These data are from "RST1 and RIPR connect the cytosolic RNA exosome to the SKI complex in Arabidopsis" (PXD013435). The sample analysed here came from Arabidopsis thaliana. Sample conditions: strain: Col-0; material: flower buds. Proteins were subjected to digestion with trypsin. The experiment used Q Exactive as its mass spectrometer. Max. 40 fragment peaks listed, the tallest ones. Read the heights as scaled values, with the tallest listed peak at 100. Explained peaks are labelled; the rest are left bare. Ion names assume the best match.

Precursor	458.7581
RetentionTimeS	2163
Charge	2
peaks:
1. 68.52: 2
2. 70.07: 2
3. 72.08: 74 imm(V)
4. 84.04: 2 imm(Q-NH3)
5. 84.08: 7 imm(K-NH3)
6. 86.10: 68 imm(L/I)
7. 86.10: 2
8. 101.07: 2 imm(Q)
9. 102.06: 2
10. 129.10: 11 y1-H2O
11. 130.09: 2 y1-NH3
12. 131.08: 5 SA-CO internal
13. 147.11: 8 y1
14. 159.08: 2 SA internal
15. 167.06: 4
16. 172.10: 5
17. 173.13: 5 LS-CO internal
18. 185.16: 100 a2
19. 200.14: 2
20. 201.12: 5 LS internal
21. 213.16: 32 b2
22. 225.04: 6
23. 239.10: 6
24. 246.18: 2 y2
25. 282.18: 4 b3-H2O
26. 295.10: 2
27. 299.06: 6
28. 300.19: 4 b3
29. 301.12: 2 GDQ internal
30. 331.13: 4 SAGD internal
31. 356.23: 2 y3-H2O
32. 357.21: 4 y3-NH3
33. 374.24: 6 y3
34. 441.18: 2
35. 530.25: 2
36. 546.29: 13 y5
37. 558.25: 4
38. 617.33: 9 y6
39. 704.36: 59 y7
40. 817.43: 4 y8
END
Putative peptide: VLSAGDQVK (very strong, 99%)
Precursor mass error: -1.0 ppm
Matched intensity: 90%
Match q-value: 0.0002
Measured neutral mass: 915.502 Da